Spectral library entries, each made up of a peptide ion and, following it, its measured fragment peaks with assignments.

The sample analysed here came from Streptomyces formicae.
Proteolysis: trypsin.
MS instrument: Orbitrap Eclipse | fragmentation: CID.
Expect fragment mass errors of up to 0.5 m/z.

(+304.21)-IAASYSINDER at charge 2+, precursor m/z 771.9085
304.13 28 y2
305.15 12
390.33 9 a1
418.30 23 b1
419.26 6
489.35 6 b2
559.41 7
561.32 6
647.41 4 b4
673.46 6
682.24 6
696.44 6
702.74 9
714.97 6
719.95 12
723.88 6
726.07 6
727.28 7
730.30 7
731.72 5
733.23 5 y6
735.10 4
736.07 6
736.65 7
737.43 43
741.48 6
741.81 9
742.26 10
745.40 16
745.96 12
746.36 6
748.94 5
749.94 5
750.54 9
751.32 11
753.32 5
754.46 58
755.49 9
757.59 8
763.37 38 prec-H2O(2+)
763.85 15
764.45 7
879.47 22 b6-H2O or y7-NH3
897.49 6 b6
984.39 9
993.67 8
1054.43 6 y9
1055.46 12
1125.55 20 y10
1126.51 58
1127.47 6
1239.67 23 b9
1240.63 100
1241.63 10
1314.68 10
1369.70 17
1382.69 15
1383.71 33
1384.57 11
1385.74 15
1386.65 30
1387.68 30
1388.68 34
1389.73 25
Match confidence: 99%

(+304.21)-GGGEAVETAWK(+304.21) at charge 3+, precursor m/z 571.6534
388.18 3
444.34 4
450.35 4
451.34 36 y1
452.30 5 y1 iso1
452.80 4
453.33 2
460.74 3
480.15 2
494.39 9 b8-H2O(2+)
501.69 2
503.36 16 b8(2+)
515.77 3
517.45 3
519.05 5
522.11 2
522.67 2
525.83 3
526.52 3
526.96 4
529.33 5
529.96 100 b9-H2O(2+)
531.01 9
531.51 5
536.73 48
538.79 34 b9(2+)
539.38 12
541.76 2
545.29 5
545.80 10 y7-H2O(2+)
547.05 3
549.24 6
549.82 3
550.19 2
550.49 5
550.98 5
553.31 8
553.86 10
554.42 2
559.25 2
559.72 8
560.21 3
561.13 2
562.67 17
622.84 3
631.81 22 b10(2+)
632.32 11
636.41 2
637.45 56 y2
638.40 12 y2 iso1
681.34 5
689.27 4
689.77 6
690.41 4
705.45 3
706.40 3
708.51 3 y3
721.43 3
738.37 7
738.92 4
775.51 3 b6
789.40 2
789.86 2
1076.52 4 b9
Match confidence: 99%

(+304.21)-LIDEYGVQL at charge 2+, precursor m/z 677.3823
242.11 10 y2-H2O
243.12 7
260.14 12 y2
285.16 2
359.13 1
399.20 1
416.35 1
448.21 1
451.26 3
469.72 2
470.25 1
489.81 3
498.27 12
498.64 2
499.02 2
531.60 2
533.80 4
534.50 1
547.26 3
547.92 100
549.31 1
555.27 1
571.33 4
571.80 1
578.81 1
579.30 1
602.94 1
611.30 1
611.66 5
612.02 5
620.34 2
620.95 1
632.04 1
647.10 1
648.99 2
649.47 1
653.17 1
659.30 5
659.71 2
666.51 1
668.31 15 prec-H2O(2+)
668.76 3
708.04 1
775.42 4 b4
775.72 1
889.40 2
938.54 13 b5
939.46 2 b5 iso1
995.53 27 b6
996.37 1 b6 iso1
996.72 1
1093.66 2
1094.59 74 b7
1095.64 11 b7 iso1
1222.66 1
Match confidence: 99%